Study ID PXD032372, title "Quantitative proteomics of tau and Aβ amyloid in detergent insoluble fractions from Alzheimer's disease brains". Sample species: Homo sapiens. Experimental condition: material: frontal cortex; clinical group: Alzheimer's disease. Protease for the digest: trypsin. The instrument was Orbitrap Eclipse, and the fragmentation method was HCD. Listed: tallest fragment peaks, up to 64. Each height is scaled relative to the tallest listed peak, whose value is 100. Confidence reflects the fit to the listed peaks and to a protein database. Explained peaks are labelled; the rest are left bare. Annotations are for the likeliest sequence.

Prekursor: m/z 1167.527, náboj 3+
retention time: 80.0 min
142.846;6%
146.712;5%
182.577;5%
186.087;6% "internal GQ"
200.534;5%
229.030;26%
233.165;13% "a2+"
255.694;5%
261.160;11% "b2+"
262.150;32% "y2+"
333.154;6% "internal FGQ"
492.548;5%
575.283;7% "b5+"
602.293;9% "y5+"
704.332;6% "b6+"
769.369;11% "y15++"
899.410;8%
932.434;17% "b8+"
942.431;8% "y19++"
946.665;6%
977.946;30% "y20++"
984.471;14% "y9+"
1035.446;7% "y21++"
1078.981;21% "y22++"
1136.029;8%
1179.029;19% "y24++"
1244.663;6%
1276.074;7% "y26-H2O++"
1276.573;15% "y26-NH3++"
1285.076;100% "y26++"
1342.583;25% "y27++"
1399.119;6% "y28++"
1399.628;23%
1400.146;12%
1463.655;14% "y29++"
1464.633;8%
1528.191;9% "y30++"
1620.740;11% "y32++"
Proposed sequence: LFGQEELDPDSLSDASGSDGGRGPEPGVEPQDSR (90%)
Calculated mass: 3499.5611 Da
Share of listed intensity explained: 76%
Bonds covered: 15 of 33
Source protein: Centrosomal protein of 170 kDa protein B (CEP170B, Q9Y4F5)
Protein's organism: Homo sapiens
Observed mass: 3499.559 Da